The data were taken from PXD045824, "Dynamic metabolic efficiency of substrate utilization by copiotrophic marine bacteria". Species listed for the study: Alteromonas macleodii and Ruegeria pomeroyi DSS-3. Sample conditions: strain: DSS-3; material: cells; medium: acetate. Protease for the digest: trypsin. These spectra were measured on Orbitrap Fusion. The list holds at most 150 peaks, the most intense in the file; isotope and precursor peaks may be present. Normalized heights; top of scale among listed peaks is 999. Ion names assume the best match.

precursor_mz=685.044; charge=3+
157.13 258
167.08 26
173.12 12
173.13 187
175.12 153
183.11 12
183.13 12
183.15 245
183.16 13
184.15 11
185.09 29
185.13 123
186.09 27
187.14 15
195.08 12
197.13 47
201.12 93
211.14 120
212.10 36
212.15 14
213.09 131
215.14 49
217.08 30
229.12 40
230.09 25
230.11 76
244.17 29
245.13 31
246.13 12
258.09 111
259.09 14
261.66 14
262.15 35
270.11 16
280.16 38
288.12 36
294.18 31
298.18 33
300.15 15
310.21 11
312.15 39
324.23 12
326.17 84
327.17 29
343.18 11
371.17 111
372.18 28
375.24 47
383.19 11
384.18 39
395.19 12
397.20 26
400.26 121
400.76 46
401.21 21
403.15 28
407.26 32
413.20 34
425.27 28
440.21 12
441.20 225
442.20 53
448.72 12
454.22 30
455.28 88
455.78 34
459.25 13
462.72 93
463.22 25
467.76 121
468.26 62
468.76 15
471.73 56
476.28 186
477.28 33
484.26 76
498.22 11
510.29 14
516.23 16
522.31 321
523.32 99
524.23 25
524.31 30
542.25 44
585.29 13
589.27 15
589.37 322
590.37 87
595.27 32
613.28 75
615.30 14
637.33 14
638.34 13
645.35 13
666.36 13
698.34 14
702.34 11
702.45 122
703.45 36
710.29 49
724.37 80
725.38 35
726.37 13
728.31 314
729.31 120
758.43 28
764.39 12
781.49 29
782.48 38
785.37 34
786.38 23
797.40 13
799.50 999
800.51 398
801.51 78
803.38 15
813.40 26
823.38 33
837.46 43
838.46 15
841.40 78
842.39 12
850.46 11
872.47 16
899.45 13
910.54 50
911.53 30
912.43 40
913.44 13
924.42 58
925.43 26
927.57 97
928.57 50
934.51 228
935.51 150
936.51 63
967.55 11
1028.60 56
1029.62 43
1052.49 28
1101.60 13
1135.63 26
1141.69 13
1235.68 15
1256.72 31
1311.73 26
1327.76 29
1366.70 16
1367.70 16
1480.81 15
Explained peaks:
157.13 → a2
173.13 → internal LS-CO
175.12 → y1
183.11 → internal LS-H2O
183.15 → internal LP-CO
184.15 → internal LP-CO isotope
185.09 → internal PD-CO
185.13 → b2
187.14 → internal LT-CO
197.13 → internal LT-H2O
201.12 → internal LS
211.14 → internal LP
212.10 → internal TQ-H2O
212.15 → internal LP isotope
213.09 → internal PD
215.14 → internal LT
217.08 → internal DT
229.12 → internal DL
230.11 → internal TQ
245.13 → y2-NH3
246.13 → y2-NH3 isotope
262.15 → y2
270.11 → internal DTA-H2O
288.12 → internal DTA
300.15 → internal ADL
324.23 → internal PIL
326.17 → internal LPD
327.17 → internal LPD isotope
375.24 → y3
400.26 → y7++
400.76 → y7++ isotope
403.15 → internal DTAD
425.27 → internal PILT
441.20 → internal PDLD
442.20 → internal PDLD isotope
455.28 → y8-H2O++
455.78 → y8-H2O++ isotope
459.25 → y4-NH3
476.28 → y4
477.28 → y4 isotope
510.29 → b5
542.25 → internal PDLDT
589.37 → y5
590.37 → y5 isotope
613.28 → internal PDLDTA
702.45 → y6
703.45 → y6 isotope
726.37 → b7
781.49 → y7-H2O
782.48 → y7-NH3
797.40 → b8
799.50 → y7
800.51 → y7 isotope
801.51 → y7 2nd isotope
910.54 → y8-NH3
912.43 → b9
913.44 → b9 isotope
927.57 → y8
928.57 → y8 isotope
1028.60 → y9
1029.62 → y9 isotope
1141.69 → y10
1256.72 → y11
1327.76 → y12
Match: ALPDLDTADLTQPILTLSR (confident, 99%)
Calculated mass: 2052.1103 Da; Matched intensity: 61%; Bond coverage: 14 of 18; Protein's organism: Ruegeria pomeroyi